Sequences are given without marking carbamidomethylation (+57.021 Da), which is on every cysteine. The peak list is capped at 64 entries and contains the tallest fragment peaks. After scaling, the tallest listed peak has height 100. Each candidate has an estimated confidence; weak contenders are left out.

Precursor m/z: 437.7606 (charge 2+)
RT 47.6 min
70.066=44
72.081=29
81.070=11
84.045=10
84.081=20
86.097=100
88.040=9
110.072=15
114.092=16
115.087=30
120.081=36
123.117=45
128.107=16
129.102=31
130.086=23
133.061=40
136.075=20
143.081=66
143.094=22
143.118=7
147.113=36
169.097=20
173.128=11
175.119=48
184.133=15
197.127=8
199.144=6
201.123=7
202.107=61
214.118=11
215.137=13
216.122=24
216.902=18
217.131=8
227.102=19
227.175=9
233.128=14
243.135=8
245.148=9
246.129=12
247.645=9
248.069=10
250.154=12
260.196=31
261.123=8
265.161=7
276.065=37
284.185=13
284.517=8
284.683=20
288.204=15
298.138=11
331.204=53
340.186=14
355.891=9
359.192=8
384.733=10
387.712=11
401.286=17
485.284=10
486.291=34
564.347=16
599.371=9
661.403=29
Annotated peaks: [(175.119, "y1"), (288.204, "y2"), (401.286, "y3"), (564.347, "y4"), (661.403, "y5"), (331.204, "y5++"), (143.081, "b2"), (214.118, "b3"), (115.087, "a2"), (70.066, "immonium P"), (86.097, "immonium L/I"), (136.075, "immonium Y")]
Possible identities:
* AAAPYLLR - 99%
PTMs: none | Chemical formula: C41H67N11O10 | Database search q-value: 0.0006 | Neutral mass: 873.507 Da

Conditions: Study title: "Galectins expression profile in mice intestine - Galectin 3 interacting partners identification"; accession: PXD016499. The sample under study is from Mus musculus. Experimental condition: strain: C57BL/6; material: jejunum enterocytes. Proteins were subjected to digestion with trypsin. Fragmentation method: HCD.